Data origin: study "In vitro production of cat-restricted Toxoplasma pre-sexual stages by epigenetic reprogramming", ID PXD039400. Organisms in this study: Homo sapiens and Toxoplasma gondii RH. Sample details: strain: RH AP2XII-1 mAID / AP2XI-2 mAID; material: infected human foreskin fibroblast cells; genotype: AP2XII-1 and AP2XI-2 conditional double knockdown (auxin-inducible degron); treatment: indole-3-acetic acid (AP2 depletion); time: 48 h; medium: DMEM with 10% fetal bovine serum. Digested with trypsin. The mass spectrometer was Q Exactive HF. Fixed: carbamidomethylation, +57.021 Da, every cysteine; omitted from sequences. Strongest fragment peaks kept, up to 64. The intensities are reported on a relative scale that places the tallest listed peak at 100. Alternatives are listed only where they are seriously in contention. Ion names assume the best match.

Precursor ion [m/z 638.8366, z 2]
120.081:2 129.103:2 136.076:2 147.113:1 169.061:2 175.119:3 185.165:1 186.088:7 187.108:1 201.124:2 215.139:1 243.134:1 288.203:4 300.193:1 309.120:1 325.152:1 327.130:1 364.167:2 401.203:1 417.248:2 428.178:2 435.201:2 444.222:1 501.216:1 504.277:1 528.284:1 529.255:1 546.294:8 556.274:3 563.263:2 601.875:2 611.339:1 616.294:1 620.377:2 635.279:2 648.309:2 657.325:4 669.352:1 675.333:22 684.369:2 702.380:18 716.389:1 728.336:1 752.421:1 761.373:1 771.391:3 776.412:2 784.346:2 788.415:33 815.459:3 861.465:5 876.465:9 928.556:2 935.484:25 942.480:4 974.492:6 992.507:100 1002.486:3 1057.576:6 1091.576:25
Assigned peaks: 120.081 imm. F | 169.061 b2-NH3 | 175.119 y1 | 186.088 b2 | 215.139 int LE-CO | 243.134 int LE | 288.203 y2 | 325.152 b4-NH3 | 417.248 y3 | 528.284 y4-H2O | 546.294 y4 | 657.325 y5-H2O | 675.333 y5 | 771.391 y6-NH3 | 788.415 y6 | 935.484 y7 | 974.492 y8-H2O | 992.507 y8 | 1091.576 y9
Best match: ANVGFLEEEIR
Certainty: 90%
Close rivals: none close
Precursor mass error: +10.0 ppm
Intensity explained: 71%
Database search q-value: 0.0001